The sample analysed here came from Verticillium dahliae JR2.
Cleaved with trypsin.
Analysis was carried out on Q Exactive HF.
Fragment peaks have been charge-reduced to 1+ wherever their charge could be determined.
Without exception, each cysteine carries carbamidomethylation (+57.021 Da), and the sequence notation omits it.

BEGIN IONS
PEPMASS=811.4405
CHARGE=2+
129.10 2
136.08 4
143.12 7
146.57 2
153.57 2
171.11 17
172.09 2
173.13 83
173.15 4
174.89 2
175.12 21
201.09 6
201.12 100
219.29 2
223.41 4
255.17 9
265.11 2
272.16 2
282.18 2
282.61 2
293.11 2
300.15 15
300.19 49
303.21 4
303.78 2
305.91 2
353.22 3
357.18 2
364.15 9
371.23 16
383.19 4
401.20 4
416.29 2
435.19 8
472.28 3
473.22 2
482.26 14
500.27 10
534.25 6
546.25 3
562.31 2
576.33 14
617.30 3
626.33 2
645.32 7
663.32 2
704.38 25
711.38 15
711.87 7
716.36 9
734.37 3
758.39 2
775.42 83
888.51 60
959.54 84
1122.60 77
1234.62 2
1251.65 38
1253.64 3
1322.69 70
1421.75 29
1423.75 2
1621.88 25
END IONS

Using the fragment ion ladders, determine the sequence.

The precursor, m/z 811.4405 with charge state 2+, has neutral mass 1620.866 Da.

With water plus a proton (19.018) as the starting point, the y ladder from the C-terminus reads:
y1 175.12: +156.10 = R
y2 303.21: +128.09 = K
y3 416.29: +113.08 = L/I
y4 576.33: +160.04 = C(+57.02)
y5 704.38: +128.05 = Q
y6 775.42: +71.04 = A
y7 888.51: +113.09 = L/I
y8 959.54: +71.03 = A
y9 1122.60: +163.06 = Y
y10 1251.65: +129.05 = E
y11 1322.69: +71.04 = A
y12 1421.75: +99.06 = V
MH+ - last y ion: 200.12 = possibly L/I + S, or T + V

b fragments, read from the N-terminus, starting with one proton (1.007):
b2 201.12: +200.11 = possibly L/I + S, or T + V
b3 300.19: +99.07 = V
b4 371.23: +71.04 = A
b5 500.27: +129.04 = E
b7 734.37: +234.10 = possibly A + Y, or F + S, or H + P

Putting the steps together: [200.11]VAEYALAQCLKR. This is not a full sequence. Leu and Ile weigh the same, so both are written L.

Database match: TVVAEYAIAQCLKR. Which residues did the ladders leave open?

TV accounts for the 200.11 gap (calc. 200.116).
Its calculated mass is 1620.866 Da, and the precursor gives 1620.866.

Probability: 99%
Ion assignments: 201.12 b2, 959.54 y8, 775.42 y6, 173.13 a2, 1122.60 y9, 1322.69 y11, 888.51 y7, 300.19 b3, 1251.65 y10, 1421.75 y12, 1621.88 prec, 704.38 y5, 175.12 y1, 171.11 internal-VA, 371.23 b4, 711.38 y12++, 300.15 internal-VAE, 576.33 y4, 482.26 b5-H2O, 500.27 b5, 364.15 internal-AEY, 716.36 b7-H2O, 435.19 internal-AEYA, 143.12 internal-VA-CO, 645.32 b6-H2O, 201.09 internal-AE, 303.21 y2, 136.08 imm Y, 472.28 a5, 353.22 b4-H2O, 734.37 b7, 282.18 b3-H2O, 416.29 y3, 1234.62 y10-NH3, 758.39 y6-NH3, 293.11 internal-EY, 626.33 y10++, 473.22 internal-IAQC